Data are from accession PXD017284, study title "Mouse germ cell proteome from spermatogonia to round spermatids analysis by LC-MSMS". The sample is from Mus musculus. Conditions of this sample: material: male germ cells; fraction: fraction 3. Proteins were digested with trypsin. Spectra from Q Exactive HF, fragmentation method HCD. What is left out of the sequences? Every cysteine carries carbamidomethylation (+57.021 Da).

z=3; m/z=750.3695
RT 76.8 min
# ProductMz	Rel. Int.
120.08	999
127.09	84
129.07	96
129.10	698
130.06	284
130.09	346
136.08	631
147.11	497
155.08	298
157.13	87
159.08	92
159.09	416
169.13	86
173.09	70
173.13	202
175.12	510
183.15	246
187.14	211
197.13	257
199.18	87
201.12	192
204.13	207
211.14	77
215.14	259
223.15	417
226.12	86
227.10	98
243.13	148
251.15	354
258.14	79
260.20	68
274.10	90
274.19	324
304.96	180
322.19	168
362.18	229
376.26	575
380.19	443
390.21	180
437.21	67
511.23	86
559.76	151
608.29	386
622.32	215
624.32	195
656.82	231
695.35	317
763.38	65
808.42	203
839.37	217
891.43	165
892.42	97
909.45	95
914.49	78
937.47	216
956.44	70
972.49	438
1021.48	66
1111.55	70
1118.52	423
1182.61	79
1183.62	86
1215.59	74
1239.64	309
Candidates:
1. ELHMLAIEPPPGITCWQEK (prob. 0.99)
Elemental formula: C101H157N25O29S2 | Calculated mass: 2248.1020 Da | Precursor error: -6.8 ppm | Share of listed intensity explained: 36% | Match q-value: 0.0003 | Protein: Ubiquitin-conjugating enzyme E2 T (Ube2t, Q9CQ37) | Location: 10-28 | Protein's organism: Mus musculus | Precursor neutral mass: 2248.087 Da
Explained peaks: 147.11 = y1 | 1021.48 = y8 | 1118.52 = y9 | 559.76 = y9++ | 1215.59 = y10 | 608.29 = y10++ | 656.82 = y11++ | 243.13 = b2 | 380.19 = b3 | 511.23 = b4 | 624.32 = b5 | 695.35 = b6 | 937.47 = b8 | 129.10 = y1-H2O | 130.09 = y1-NH3 | 258.14 = y2-H2O | 362.18 = b3-H2O | 215.14 = a2 | 159.09 = Imm-W